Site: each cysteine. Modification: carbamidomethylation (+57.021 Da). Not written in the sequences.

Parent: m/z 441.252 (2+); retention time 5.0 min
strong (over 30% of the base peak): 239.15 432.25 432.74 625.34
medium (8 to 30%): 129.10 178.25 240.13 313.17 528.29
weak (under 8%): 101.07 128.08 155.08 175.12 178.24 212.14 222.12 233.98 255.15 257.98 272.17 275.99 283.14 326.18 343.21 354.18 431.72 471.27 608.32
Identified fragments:
625.34 → y6
432.74 → prec-NH3++
432.25 → prec-H2O++
239.15 → b2-H2O
240.13 → b2-NH3
313.17 → y6++
528.29 → y5
283.14 → internal PGQ
255.15 → y2-NH3
354.18 → internal PGQA
272.17 → y2
608.32 → y6-NH3
343.21 → y3
326.18 → y3-NH3
175.12 → y1
471.27 → y4
155.08 → internal PG
101.07 → a1
Matches: {"QKPGQAPR": "very strong, 99%"}
Modified residues: none; Chemical formula: C37H64N14O11; Calculated mass: 880.4879 Da; Explained intensity: 85%; Peptide ends: one end was not made by the enzyme; Stretches of unproven order: Q1-K2

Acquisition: Origin (species): Homo sapiens. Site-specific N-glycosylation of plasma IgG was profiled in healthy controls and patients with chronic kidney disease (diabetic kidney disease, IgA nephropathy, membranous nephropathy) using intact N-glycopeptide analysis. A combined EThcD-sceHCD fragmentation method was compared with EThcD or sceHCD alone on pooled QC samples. The sample: run type: pooled QC. The protein sample was treated with trypsin for digestion. How were the spectra acquired? On Orbitrap Fusion Lumos, using HCD.